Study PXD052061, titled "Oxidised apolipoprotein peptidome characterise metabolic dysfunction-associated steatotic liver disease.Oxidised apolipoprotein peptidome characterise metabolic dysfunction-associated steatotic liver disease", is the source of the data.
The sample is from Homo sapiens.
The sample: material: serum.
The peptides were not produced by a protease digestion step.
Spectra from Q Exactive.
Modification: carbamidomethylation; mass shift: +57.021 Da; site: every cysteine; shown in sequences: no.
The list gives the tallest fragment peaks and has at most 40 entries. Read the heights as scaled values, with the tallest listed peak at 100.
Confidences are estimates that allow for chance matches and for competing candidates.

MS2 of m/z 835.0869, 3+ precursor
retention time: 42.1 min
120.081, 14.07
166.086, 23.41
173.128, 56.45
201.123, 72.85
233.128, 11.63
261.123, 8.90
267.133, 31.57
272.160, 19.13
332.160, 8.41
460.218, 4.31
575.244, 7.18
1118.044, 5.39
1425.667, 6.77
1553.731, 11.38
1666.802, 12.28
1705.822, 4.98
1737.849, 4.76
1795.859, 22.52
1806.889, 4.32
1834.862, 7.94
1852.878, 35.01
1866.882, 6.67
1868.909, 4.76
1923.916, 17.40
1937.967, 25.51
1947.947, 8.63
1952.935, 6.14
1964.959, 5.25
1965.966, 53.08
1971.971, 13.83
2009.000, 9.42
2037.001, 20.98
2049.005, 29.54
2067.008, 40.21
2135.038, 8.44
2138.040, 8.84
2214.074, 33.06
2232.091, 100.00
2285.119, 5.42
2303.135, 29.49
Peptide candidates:
1) SLAPYAQDTQEKLNHQLEGLTF, probability 90%
Elemental formula: C111H171N29O37; Monoisotopic mass: 2502.2391 Da; Explained intensity: 68%; Cleavages seen: 8 of 21; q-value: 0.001; From protein: Apolipoprotein A-IV (APOA4, P06727); Order not fixed by the main ion series: S1-L2, A6-L17, G19-L20
Fragment annotation:
2232.091,y19
201.123,b2
173.128,a2
2067.008,b18
2214.074,y19-H2O
267.133,y2
2049.005,b18-H2O
2303.135,y20
1937.967,b17
166.086,y1
272.160,b3
120.081,immonium F
1971.971,y17
233.128,int PY-CO
261.123,int PY
2135.038,y18
332.160,int APY
575.244,int PYAQD
2285.119,y20-H2O
460.218,int PYAQ